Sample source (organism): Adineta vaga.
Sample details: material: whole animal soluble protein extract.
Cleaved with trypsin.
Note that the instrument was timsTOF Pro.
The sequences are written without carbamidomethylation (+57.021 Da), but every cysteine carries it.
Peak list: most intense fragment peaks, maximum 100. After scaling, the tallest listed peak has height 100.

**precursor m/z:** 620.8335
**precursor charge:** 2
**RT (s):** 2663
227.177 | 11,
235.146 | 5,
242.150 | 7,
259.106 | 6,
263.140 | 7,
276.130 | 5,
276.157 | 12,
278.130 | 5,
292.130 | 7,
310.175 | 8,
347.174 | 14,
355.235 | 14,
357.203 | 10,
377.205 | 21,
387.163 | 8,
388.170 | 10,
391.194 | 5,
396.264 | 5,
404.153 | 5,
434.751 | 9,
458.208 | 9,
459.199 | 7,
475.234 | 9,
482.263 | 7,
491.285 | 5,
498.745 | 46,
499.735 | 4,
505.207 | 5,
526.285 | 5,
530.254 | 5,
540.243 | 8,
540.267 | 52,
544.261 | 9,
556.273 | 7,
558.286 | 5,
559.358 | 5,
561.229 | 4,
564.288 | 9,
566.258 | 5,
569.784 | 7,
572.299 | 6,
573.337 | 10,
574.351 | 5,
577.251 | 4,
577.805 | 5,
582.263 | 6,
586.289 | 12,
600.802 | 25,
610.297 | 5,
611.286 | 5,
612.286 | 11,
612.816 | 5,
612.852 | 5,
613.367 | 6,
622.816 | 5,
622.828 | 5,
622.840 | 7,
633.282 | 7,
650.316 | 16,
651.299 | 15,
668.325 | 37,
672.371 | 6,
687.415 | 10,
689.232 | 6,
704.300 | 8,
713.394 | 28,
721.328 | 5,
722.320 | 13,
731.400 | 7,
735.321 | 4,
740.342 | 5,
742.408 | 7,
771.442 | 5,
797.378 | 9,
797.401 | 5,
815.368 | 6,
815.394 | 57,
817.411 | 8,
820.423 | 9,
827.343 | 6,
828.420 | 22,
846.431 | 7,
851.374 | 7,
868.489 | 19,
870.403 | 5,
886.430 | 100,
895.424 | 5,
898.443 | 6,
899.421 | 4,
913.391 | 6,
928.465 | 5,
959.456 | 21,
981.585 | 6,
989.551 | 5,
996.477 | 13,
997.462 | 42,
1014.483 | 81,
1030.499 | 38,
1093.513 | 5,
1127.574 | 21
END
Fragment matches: no ion series assigned
Interpretation: no peptide assigned